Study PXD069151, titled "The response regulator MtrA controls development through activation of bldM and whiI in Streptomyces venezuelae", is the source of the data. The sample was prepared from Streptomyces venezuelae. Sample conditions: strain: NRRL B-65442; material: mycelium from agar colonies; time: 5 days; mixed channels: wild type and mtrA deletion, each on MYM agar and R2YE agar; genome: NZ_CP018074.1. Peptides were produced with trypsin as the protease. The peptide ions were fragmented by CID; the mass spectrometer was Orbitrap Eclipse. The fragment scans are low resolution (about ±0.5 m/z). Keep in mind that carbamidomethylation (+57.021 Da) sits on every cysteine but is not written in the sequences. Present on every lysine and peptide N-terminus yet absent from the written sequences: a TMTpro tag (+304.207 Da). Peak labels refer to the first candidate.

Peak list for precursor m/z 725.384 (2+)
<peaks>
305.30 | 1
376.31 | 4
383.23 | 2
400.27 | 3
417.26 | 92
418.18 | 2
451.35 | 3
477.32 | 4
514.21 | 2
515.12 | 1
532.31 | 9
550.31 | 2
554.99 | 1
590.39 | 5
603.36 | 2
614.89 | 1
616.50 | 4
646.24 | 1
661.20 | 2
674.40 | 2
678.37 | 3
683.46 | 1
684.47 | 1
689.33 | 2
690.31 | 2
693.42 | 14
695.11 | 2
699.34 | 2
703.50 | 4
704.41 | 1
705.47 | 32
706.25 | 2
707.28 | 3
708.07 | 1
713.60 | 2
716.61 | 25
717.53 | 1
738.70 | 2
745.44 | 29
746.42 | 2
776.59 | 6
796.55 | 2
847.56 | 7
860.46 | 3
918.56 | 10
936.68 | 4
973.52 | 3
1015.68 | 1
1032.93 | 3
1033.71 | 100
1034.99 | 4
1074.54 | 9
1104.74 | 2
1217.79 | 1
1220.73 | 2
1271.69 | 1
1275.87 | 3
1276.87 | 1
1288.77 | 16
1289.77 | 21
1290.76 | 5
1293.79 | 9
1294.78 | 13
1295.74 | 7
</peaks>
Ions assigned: 376.31 b1, 400.27 y4-NH3, 417.26 y4, 418.18 y4 iso1, 477.32 b2, 514.21 y5-H2O, 532.31 y5, 590.39 b3, 603.36 y6, 705.47 b4, 716.61 precursor-H2O²⁺, 745.44 y8, 746.42 y8 iso1, 776.59 b5, 847.56 b6, 860.46 y9, 918.56 b7, 973.52 y10, 1033.71 b8, 1074.54 y11, 1104.74 b9
Best hit: ATLDAAADAGNR - 99%
Modifications: only the fixed ones
Chemical formula: C53[13C]7H101N17[15N]2O22
Calculated mass: 1448.7544 Da
Explained intensity: 69%
Observed mass: 1448.753 Da
Residues the ladder does not order: G10-R12